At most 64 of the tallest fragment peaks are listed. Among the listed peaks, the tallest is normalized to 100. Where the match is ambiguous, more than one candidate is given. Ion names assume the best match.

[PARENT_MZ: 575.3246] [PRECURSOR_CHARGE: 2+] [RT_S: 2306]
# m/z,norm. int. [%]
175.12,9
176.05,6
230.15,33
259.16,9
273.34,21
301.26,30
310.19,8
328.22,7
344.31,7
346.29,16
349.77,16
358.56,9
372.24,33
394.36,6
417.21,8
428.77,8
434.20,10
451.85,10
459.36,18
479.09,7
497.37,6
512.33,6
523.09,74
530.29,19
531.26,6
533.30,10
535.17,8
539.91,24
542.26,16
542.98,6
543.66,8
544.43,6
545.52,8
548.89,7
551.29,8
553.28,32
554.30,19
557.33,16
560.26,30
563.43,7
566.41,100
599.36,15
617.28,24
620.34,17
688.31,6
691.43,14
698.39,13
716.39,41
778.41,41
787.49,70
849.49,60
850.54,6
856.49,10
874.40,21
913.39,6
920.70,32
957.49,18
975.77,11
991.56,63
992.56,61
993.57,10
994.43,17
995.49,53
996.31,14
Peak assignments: 175.12 -> y1+; 434.20 -> y4+; 533.30 -> y5+; 620.34 -> y6+; 691.43 -> y7+; 778.41 -> y8+; 849.49 -> y9+; 301.26 -> b1+; 372.24 -> b2+; 459.36 -> b3+; 530.29 -> b4+; 617.28 -> b5+; 716.39 -> b6+; 787.49 -> b7+; 874.40 -> b8+; 259.16 -> y2-NH3+; 417.21 -> y4-NH3+; 512.33 -> b4-H2O+; 599.36 -> b5-H2O+; 698.39 -> b6-H2O+; 856.49 -> b8-H2O+; 957.49 -> b9-H2O+; 273.34 -> a1+; 344.31 -> a2+; 566.41 -> prec-H2O++; 531.26 -> b4+ isotope; 850.54 -> y9+ isotope
Top candidate: (tmt)-AASASVASTR - 99%
PTMs: a TMT 6/10/11-plex tag on the N-terminus | Mass error: -0.5 ppm | Matched intensity: 49% | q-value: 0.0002 | Source protein: Transmembrane amino acid transporter (PAPYR_2274, A0ABQ8UQY4) | Residues: 476-485 | Species: Paratrimastix pyriformis | Precursor neutral mass: 1148.635 Da

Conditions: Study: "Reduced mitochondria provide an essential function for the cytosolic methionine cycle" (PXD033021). Species: Paratrimastix pyriformis. The sample: material: cells; tmt channels: differential centrifugation subcellular fractions (LOPIT). The protease used was trypsin. Precursors were fragmented using CID; instrument: Orbitrap Fusion. Fragment m/z values are accurate only to about 0.5.